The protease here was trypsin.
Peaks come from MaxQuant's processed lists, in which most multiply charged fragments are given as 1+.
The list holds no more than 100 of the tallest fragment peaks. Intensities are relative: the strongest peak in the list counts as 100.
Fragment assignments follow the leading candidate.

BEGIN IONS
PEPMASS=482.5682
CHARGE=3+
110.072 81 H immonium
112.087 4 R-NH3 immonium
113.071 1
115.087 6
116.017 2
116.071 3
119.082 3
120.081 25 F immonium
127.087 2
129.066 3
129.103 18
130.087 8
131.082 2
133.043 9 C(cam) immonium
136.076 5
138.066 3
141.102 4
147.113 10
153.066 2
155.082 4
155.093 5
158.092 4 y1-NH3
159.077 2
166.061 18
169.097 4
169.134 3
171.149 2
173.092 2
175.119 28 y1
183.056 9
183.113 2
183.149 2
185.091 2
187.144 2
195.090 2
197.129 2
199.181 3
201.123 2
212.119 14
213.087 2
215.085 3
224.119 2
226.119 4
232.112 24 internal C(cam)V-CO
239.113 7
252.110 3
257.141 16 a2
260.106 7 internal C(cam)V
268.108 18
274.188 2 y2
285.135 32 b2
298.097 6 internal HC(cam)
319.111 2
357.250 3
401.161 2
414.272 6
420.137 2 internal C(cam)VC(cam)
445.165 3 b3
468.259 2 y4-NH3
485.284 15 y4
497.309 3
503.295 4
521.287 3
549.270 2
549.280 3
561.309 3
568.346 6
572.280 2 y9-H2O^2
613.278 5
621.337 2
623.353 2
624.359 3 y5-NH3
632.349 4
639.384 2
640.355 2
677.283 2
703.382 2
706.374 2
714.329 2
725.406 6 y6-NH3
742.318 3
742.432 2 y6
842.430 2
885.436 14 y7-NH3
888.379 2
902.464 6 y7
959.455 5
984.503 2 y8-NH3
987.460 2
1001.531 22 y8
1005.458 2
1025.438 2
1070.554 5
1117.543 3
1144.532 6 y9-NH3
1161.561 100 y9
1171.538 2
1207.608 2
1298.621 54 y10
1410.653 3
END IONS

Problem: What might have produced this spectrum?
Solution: FHC(cam)VC(cam)TRPNVR (confident)

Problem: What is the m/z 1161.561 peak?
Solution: The identity of the m/z 1161.561 peak is y9: the last 9 residues (CVCTRPNVR), charge 1+.

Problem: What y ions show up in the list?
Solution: y1, y2, y4, y6, y7, y8, y9 and y10.